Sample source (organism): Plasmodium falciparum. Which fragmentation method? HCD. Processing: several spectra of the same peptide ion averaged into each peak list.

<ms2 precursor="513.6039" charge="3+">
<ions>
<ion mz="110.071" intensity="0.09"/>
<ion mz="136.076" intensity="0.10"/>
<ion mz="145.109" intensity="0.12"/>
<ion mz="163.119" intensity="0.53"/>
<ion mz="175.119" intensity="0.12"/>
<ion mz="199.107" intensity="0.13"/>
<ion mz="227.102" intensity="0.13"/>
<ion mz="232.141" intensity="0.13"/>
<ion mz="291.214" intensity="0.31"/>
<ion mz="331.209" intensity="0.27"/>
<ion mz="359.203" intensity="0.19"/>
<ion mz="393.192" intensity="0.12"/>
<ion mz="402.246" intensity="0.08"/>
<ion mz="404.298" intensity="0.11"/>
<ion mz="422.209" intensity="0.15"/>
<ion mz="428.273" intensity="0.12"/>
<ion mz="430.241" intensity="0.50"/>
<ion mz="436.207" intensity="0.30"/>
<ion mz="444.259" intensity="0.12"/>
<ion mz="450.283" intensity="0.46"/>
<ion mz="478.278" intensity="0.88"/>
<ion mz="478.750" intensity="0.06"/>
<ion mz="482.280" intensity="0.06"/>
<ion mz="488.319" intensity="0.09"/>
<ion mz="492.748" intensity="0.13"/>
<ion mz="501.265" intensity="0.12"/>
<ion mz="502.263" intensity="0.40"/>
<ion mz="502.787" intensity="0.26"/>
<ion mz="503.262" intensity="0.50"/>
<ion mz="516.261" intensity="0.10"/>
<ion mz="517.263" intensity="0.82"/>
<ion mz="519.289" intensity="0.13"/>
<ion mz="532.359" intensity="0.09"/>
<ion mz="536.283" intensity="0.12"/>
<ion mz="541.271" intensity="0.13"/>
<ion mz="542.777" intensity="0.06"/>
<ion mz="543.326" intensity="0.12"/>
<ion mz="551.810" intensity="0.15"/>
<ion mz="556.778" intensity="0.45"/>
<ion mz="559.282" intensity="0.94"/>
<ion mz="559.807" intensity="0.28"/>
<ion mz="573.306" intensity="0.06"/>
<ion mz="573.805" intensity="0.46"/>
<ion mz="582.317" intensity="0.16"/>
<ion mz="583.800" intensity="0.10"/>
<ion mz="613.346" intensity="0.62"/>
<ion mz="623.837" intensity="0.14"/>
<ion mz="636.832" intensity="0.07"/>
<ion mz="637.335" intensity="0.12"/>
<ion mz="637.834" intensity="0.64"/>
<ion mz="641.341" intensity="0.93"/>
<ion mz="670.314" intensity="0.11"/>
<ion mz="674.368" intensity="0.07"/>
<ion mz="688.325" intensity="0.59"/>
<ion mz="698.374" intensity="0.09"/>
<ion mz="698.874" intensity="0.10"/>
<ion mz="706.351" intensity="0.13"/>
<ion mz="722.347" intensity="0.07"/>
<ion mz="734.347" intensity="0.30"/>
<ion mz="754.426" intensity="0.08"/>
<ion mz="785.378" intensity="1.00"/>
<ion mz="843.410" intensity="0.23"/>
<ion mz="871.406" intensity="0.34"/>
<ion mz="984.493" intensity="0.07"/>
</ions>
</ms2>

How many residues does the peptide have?
The peptide is 12 residues long.

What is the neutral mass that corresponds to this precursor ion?
1537.790 Da, from (m/z − 1.00728) × 3.

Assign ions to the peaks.
175.119 -> y1+ +R, 359.203 -> y3+ +PS, 430.241 -> y4+ +A, 559.282 -> y5+ +E, 688.325 -> y6+ +E, 785.378 -> y7+ +P, 393.192 -> y7++, 232.141 -> b1+ +(+144.10)-S, 331.209 -> b2+ +V, 478.278 -> b3+ +F, 641.341 -> b4+ +Y, 754.426 -> b5+ +I, 541.271 -> y5-H2O+, 670.314 -> y6-H2O+, 450.283 -> a3+, 613.346 -> a4+, 136.076 -> immonium Y, 145.109 -> whole tag

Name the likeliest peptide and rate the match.
1) (+144.10)-SVFYIPEEAPSR [99%]

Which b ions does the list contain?
b1, b2, b3, b4 and b5.

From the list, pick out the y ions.
y1, y3, y4, y5, y6 and y7.

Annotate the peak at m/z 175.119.
Peak at m/z 175.119, assigned y1+: the last residue (R), charge 1+.